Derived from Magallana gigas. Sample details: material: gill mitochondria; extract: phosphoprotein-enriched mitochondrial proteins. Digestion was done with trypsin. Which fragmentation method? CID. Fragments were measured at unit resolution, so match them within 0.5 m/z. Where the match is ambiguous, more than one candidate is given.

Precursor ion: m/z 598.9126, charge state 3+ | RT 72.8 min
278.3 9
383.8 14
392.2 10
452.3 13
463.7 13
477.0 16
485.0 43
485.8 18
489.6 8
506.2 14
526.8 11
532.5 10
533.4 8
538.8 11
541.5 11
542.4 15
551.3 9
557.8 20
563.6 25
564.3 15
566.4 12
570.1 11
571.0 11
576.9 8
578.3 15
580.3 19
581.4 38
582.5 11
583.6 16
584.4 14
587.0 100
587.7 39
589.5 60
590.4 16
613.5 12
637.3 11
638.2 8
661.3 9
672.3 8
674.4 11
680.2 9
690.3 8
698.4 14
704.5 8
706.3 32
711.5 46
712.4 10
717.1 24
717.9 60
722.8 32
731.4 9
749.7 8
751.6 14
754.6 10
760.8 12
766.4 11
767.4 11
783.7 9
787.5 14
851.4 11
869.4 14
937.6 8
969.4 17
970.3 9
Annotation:
| m/z | ion |
|---|---|
| 711.5 | y6 |
| 722.8 | b12^2+ |
| 506.2 | b4-H2O or y9-H2O^2+ |
| 869.4 | y8 |
| 452.3 | y4 |
| 463.7 | b7^2+ |
| 766.4 | b6 |
| 712.4 | y6 isotope |
| 551.3 | y5 |
| 672.3 | b11^2+ |
Assignment: C(+57.02)DTFNQC(+57.02)GTC(+57.02)VTFGK
Certainty: 90%
Alternative assignments: none
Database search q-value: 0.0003
Precursor neutral mass: 1793.716 Da